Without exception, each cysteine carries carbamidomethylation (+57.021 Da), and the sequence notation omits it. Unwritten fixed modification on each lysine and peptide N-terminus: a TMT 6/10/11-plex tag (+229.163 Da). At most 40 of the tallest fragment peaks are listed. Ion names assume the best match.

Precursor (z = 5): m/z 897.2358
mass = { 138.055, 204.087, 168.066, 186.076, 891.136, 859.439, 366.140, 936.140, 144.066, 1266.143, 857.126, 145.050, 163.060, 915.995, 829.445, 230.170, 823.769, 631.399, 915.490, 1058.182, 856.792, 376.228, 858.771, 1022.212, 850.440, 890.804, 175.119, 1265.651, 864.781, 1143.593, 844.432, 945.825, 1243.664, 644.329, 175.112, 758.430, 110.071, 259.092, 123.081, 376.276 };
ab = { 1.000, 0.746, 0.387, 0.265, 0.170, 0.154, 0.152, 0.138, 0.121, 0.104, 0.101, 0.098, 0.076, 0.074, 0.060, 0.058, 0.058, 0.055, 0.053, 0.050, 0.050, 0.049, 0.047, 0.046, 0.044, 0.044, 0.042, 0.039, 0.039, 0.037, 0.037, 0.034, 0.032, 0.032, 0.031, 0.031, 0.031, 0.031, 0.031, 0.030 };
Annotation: -
Potential peptides: no confident match
Precursor neutral mass: 4481.143 Da

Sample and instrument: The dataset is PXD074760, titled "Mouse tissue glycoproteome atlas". Sampled organism(s): Mus musculus. Recorded for this sample: strain: C57BL/6N; material: small intestine; extract: glycopeptide enriched (ZIC-HILIC); sex: 5 male and 5 female mice plus pooled reference in one TMT set. Proteins were digested with trypsin. These are HCD spectra acquired on Orbitrap Exploris 240.